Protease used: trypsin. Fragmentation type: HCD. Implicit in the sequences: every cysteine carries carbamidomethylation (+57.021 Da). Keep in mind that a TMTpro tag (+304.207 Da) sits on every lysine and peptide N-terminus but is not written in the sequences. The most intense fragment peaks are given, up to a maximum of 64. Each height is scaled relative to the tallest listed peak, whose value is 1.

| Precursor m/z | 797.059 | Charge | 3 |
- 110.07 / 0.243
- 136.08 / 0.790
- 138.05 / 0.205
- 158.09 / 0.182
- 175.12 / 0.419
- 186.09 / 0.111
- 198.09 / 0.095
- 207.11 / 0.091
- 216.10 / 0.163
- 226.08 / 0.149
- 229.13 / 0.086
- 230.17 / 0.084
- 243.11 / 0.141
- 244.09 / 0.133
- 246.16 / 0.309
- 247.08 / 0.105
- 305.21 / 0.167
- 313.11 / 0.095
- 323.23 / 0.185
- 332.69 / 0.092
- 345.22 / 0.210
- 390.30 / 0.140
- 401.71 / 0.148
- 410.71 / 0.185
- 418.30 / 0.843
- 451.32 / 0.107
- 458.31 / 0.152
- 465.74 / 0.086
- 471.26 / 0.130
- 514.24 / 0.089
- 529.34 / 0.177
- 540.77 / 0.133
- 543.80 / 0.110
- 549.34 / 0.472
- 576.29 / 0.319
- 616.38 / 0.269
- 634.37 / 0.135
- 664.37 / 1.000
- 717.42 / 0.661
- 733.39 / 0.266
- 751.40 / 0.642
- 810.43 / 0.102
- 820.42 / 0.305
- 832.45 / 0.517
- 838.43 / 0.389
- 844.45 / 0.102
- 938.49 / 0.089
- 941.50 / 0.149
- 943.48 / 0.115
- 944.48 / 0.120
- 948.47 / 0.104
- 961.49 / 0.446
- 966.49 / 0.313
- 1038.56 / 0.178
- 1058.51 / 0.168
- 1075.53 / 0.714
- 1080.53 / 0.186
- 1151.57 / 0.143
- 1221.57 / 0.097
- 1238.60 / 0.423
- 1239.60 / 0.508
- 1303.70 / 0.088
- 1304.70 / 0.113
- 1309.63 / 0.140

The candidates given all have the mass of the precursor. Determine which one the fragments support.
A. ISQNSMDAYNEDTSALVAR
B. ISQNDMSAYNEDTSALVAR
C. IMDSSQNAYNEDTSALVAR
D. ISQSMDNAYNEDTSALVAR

Answer: C, IMDSSQNAYNEDTSALVAR. In terms of matched b and y ions, the counts are 15 for A, 15 for B, 20 for C and 16 for D.

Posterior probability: 99%
Annotated peaks: 664.37: b3, 418.30: b1, 136.08: Imm-Y, 1075.53: y10, 717.42: y7, 751.40: b4, 832.45: y8, 1239.60: y11+i, 549.34: b2, 961.49: y9, 1238.60: y11, 175.12: y1, 838.43: b5, 966.49: b6, 246.16: y2, 820.42: b5-H2O, 616.38: y6, 733.39: b4-H2O, 345.22: y3, 1080.53: b7, 158.09: y1-NH3, 529.34: y5, 1058.51: y10-NH3, 305.21: cleaved tag, 216.10: int SQ, 458.31: y4, 226.08: int NE-H2O, 1151.57: b8, 243.11: int QN, 1309.63: y12, 390.30: a1, 244.09: int NE, 944.48: y9-H2O+i, 943.48: y9-H2O, 186.09: int NA, 247.08: int MD, 948.47: b6-H2O, 810.43: a5, 1221.57: y11-NH3, 198.09: int SQ-H2O, 938.49: a6, 229.13: y2-NH3